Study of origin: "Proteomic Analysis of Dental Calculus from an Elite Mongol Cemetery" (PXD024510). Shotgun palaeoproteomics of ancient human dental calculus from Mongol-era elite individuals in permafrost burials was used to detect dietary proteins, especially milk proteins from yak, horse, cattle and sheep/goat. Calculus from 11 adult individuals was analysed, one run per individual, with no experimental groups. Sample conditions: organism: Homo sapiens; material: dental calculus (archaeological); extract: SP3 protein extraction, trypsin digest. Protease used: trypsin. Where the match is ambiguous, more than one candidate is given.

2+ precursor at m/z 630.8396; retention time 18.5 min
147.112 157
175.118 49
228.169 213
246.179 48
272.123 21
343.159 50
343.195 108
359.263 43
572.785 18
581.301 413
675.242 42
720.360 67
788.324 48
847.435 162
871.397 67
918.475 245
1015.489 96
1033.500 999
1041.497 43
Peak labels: 147.112 (y(1)) | 246.179 (y(2)) | 359.263 (y(3)) | 847.435 (y(7)) | 918.475 (y(8)) | 1033.500 (y(9)) | 581.301 (y(10)++) | 228.169 (b(2)) | 343.195 (b(3)) | 1015.489 (b(9)) | 572.785 (y(10)-NH3++)
Suggested sequence: VKDATEEELVK
Certainty: 0.99
Modifications: none
Chemical formula: C54H93N13O21
Mass error: +3.0 ppm
Explained intensity: 87%
Residues whose order the peaks leave open: T5-E8